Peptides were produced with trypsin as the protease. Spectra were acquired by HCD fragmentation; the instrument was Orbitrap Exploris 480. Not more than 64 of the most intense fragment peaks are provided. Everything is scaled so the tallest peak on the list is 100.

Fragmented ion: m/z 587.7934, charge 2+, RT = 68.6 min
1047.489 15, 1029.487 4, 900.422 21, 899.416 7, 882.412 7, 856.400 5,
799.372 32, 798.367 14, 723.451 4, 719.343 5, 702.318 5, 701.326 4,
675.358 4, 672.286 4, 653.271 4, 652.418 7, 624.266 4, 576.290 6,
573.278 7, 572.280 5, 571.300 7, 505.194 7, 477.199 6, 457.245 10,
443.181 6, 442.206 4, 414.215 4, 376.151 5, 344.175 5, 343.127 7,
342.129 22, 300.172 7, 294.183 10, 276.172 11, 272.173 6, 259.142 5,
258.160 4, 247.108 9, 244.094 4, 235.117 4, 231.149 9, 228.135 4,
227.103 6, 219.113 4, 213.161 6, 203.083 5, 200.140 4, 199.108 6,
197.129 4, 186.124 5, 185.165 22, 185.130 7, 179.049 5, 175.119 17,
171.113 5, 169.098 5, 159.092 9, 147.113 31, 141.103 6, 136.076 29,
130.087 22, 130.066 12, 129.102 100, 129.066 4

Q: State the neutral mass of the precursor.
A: 1173.572 Da; that is (m/z − 1.00728) times 2.

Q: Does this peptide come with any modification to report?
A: Negative.

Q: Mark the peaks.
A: 129.102 y1-H2O, 130.087 y1-NH3, 136.076 immonium Y, 147.113 y1, 258.160 b2-H2O, 259.142 b2-NH3, 276.172 b2, 294.183 y2, 342.129 internal-PED, 443.181 internal-TPED, 457.245 y3, 505.194 internal-PEDY, 572.280 y4, 701.326 y5, 798.367 y6, 899.416 y7

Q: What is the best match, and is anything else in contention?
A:
  KFTPEDYFK [confident, 99%]

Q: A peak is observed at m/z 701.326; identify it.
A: The ion y5 gives the peak at m/z 701.326; it corresponds to the last 5 residues (EDYFK), charge 1+.

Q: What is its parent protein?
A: Luciferin 4-monooxygenase (101747041, A0A8R1WI92), residues 289 to 297.